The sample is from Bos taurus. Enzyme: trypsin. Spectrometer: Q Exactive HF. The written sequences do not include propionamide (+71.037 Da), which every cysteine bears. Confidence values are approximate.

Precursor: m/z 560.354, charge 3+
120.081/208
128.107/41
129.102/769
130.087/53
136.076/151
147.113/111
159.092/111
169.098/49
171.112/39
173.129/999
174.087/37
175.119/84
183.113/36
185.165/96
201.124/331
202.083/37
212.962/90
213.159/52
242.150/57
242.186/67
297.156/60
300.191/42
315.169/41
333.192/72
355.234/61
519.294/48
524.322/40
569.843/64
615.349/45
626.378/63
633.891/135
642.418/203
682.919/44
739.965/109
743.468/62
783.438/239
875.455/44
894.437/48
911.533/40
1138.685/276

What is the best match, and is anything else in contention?
TVVIKPAQVTPLTALK (confidence 99%)

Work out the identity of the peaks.
y1-H2O at 129.102, y1-NH3 at 130.087, y1 at 147.113, internal PA at 169.098, a2 at 173.129, b2-H2O at 183.113, internal VI-CO at 185.165, b2 at 201.124, internal VI at 213.159, y2-H2O at 242.186, internal PAQ at 297.156, b3 at 300.191, b7²⁺ at 355.234, y11²⁺ at 569.843, y12²⁺ at 633.891, y6 at 642.418, y14²⁺ at 739.965, y7 at 743.468, y11 at 1138.685

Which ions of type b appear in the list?
b2, b3 and b7.

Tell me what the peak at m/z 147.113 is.
Peak at m/z 147.113, assigned y1: the last residue (K), charge 1+.

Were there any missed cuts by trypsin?
The peptide contains none.